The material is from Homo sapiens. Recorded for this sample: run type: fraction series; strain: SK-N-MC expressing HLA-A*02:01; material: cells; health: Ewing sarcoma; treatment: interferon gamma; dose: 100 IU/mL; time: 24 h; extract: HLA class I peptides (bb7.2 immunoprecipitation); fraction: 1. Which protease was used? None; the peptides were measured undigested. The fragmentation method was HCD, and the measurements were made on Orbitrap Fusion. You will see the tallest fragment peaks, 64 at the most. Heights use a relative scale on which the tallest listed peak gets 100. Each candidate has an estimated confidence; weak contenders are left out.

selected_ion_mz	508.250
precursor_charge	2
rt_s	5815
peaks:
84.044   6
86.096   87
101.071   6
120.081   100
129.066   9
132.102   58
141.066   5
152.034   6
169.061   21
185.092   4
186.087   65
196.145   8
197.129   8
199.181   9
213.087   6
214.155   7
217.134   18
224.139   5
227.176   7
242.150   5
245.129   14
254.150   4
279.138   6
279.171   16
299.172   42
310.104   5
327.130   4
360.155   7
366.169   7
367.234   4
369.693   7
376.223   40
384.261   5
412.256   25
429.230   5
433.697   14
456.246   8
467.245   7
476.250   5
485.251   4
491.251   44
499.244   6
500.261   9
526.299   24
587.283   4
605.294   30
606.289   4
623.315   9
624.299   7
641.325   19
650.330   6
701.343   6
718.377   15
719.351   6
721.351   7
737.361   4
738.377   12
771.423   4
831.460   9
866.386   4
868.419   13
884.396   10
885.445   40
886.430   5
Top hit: QLFGGFSM[+15.9949]L - 95%
Chemical formula: C47H70N10O13S
Monoisotopic mass: 1014.4845 Da
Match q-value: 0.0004
Taxon: Homo sapiens
Observed mass: 1014.485 Da
Order taken from the database: Q1-L2, F3-F6
Labelled peaks: 84.04 Q-NH3 immonium, 86.10 L/I immonium, 101.07 a1, 120.08 F immonium, 132.10 y1, 214.16 a2, 224.14 b2-H2O, 242.15 b2, 279.14 y2, 366.17 y3, 476.25 precursor-CH4SO^2+, 485.25 b5-H2O, 499.24 precursor-H2O^2+, 650.33 b6, 719.35 b7-H2O, 737.36 b7, 866.39 b8-H2O, 884.40 b8
Probably co-isolated: GQLLNDPFL (2+), giving 186.09 b2, 279.17 y2, 299.17 b3, 376.22 y3, 412.26 b4, 491.25 y4, 526.30 b5, 605.29 y5, 641.33 b6, 718.38 y6, 738.38 b7, 831.46 y7, 885.45 b8